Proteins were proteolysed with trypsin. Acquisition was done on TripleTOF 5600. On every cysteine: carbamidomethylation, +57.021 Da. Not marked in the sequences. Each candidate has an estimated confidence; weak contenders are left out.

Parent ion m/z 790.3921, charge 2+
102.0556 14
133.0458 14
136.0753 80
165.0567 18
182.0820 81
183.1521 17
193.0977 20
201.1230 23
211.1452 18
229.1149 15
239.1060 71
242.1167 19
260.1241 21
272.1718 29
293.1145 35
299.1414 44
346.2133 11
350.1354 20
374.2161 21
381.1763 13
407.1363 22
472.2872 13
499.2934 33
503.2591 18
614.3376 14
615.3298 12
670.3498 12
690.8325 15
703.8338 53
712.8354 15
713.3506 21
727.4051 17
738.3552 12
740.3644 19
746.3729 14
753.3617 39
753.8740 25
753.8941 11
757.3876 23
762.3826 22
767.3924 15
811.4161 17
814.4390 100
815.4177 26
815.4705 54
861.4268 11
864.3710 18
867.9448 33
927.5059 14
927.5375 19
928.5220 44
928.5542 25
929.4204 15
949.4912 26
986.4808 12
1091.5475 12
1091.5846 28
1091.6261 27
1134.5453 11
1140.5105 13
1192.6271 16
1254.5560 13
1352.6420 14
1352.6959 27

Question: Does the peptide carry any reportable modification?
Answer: No, none.

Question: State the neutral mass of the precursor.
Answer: Result 1578.770 Da; calc: (m/z − 1.00728) × 2.

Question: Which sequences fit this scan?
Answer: VECTYISIDQVPR (0.99)

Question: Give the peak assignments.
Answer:
272.17,y2
499.29,y4
614.34,y5
727.41,y6
814.44,y7
927.54,y8
229.11,b2
201.12,a2
102.06,Imm-E
136.08,Imm-Y